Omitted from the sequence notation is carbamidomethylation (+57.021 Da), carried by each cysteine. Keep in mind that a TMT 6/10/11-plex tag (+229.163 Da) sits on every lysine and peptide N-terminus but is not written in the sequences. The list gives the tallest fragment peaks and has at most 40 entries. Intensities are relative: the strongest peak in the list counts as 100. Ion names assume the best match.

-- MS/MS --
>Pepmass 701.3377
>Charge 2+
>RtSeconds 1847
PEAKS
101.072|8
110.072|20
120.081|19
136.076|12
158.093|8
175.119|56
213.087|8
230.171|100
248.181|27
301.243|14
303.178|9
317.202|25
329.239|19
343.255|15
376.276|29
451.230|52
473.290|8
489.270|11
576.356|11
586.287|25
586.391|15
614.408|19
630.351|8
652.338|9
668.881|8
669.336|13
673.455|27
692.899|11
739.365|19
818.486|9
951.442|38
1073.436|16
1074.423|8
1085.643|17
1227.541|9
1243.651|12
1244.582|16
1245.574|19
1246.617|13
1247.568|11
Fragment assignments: y(1) +R (175.12) | y(3) +FE (451.23) | y(8) (1073.44) | b(1) +V (329.24) | b(2) +C (489.27) | b(3) +Y (652.34) | b(4) +S (739.37) | b(6) +PD (951.44) | y(1)-NH3 (158.09) | a(1) (301.24) | imm(F) (120.08) | imm(Y) (136.08) | intact tag (230.17)
Best candidate: VCYSPDFER
Assignment confidence: 99%
Molecular formula: C59[13C]4H93N14[15N]O19S | Precursor error: +0.8 ppm | Intensity explained: 48% | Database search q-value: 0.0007 | Precursor neutral mass: 1400.661 Da | Specificity: one end was not made by the enzyme | Residues whose order the peaks leave open: P5-D6, F7-E8

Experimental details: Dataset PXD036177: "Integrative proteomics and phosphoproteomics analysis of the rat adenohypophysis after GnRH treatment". The sample derives from Rattus norvegicus. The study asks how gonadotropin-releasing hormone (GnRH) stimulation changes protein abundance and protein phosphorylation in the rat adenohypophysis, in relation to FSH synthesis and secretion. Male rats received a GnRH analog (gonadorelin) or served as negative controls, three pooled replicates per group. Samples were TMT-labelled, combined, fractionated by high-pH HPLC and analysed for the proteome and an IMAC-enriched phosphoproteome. Sample conditions: material: adenohypophysis; multiplexed conditions: negative control and GnRH (gonadorelin) treated. Enzyme: trypsin. Fragmentation by HCD; spectra measured on Q Exactive HF.